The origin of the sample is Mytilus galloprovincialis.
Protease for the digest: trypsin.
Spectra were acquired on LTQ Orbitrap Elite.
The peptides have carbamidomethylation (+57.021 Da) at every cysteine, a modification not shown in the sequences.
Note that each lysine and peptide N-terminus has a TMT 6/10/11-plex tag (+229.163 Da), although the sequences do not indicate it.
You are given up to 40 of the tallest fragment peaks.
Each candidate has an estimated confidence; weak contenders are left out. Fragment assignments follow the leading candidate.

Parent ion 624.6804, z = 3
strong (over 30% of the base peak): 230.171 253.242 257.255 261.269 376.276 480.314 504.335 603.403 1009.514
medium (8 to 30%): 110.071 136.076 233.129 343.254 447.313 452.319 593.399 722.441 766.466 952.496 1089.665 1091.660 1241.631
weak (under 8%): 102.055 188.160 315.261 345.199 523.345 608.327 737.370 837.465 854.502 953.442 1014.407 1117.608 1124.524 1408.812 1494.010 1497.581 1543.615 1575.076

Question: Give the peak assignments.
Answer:
102.055,imm E
110.071,imm H
136.076,imm Y
230.171,intact tag
315.261,a1
343.254,b1
376.276,y1
447.313,y2
452.319,a2
480.314,b2
504.335,y3
593.399,b3
603.403,y4
722.441,b4
766.466,y5
837.465,b5
952.496,b6
1009.514,b7

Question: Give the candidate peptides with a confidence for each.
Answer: IHIEDDGPYVGAK
Confidence: high, 99%